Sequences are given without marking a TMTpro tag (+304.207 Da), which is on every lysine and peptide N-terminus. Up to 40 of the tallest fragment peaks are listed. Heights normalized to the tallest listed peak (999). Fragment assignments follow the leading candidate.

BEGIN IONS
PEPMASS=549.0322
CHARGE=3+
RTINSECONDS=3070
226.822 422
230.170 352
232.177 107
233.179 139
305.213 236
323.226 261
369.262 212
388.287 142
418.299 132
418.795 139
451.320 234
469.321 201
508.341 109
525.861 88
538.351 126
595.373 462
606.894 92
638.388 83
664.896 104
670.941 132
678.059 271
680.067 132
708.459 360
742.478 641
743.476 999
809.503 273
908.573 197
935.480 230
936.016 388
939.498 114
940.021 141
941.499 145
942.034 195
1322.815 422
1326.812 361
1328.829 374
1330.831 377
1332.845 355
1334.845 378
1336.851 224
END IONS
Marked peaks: 305.213 -> whole tag; 369.262 -> b1++; 418.795 -> b2++; 451.320 -> y1; 469.321 -> b3++; 525.861 -> b4++; 538.351 -> y2; 595.373 -> y3; 708.459 -> y4; 809.503 -> y5; 908.573 -> y6
Possible peptides:
- KVTLGSK: 99%
Theoretical neutral mass: 1644.0756 Da
Cleavages seen: 6 of 6
From protein: DUF192 domain-containing protein (Bd0062, Q6MRL5)
Residues: 23-29
Species: Bdellovibrio bacteriovorus
Measured neutral mass: 1644.075 Da

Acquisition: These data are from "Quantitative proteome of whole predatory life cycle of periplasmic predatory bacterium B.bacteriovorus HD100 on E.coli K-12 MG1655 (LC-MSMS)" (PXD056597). Organism(s): Bdellovibrio bacteriovorus HD100. Sample details: strain: HD100 and K-12 MG1655; material: cell pellet; genotype: wild type; medium: Ca/HEPES buffer. Digestion protease: trypsin. Spectra from Orbitrap Fusion Lumos.